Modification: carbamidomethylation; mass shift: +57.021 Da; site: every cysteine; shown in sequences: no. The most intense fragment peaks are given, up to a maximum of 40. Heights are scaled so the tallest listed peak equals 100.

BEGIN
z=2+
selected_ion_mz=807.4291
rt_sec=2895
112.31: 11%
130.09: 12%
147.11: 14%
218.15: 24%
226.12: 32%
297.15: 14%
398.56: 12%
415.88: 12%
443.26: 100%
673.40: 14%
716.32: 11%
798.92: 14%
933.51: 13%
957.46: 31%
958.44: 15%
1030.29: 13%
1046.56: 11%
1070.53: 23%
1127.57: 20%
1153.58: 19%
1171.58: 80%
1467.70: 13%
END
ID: RQEAETLELTPQAK
Estimated probability: 90%
Mods: none | Calculated monoisotopic mass: 1612.8420 Da | Intensity explained: 71% | Cleavages seen: 5 of 13 | Organism: Bacillus atrophaeus | Precursor neutral mass: 1612.844 Da
Assignments: 443.26: y4; 1171.58: b10; 226.12: PQ internal; 957.46: b8; 218.15: y2; 1070.53: b9; 1153.58: b10-H2O; 798.92: p-NH3 2+; 297.15: PQA internal; 147.11: y1; 130.09: y1-NH3

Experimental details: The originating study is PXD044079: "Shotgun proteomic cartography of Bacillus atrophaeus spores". The specimen is from Bacillus atrophaeus ATCC 9372. Sample details: strain: ATCC 9372; material: spores; extract: SDS-PAGE single band, trypsin digest. Peptides were produced with trypsin as the protease. The instrument used was Q Exactive HF.